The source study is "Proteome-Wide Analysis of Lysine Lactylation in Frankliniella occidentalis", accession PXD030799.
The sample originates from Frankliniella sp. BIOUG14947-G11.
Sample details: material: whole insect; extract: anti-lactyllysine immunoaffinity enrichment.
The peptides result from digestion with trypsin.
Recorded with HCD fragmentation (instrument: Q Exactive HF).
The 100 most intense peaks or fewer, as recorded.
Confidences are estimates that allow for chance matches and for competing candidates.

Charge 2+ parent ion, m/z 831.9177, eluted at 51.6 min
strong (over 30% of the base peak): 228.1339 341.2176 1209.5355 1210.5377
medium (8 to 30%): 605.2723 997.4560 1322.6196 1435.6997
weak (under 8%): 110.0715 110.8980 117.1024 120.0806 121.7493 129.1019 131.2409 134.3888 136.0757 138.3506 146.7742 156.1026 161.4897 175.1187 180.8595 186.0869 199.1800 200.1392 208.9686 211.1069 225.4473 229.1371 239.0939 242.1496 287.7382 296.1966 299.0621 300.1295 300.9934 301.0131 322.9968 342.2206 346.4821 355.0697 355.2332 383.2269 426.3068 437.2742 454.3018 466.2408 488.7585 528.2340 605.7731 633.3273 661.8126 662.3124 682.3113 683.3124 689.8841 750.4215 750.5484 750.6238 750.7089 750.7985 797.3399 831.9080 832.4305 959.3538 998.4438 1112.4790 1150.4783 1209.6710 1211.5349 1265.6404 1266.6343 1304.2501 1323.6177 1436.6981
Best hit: VQLLPDK[Lactyl]DSESGFR 0.90
Modifications: lactylation on K7
Molecular formula: C72H115N19O26
Precursor error: -3.1 ppm
Bond coverage: 9 of 13
Assigned peaks: imm(F) 120.0806; y1 175.1187; a2 200.1392; b2-NH3 211.1069; b2 228.1339; b2 13C 229.1371; QL internal 242.1496; b3 341.2176; b3 13C 342.2206; QLL internal 355.2332; a4 426.3068; b4-NH3 437.2742; b4 454.3018; y4 466.2408; y10++ 605.2723; y10++ 13C 605.7731; y11++ 661.8126; y11++ 13C 662.3124; y6 682.3113; y6 13C 683.3124; y7 797.3399; y8 997.4560; y9 1112.4790; y10 1209.5355; y10 13C 1210.5377; y10 13C2 1211.5349; y11 1322.6196; y11 13C 1323.6177; y12 1435.6997; y12 13C 1436.6981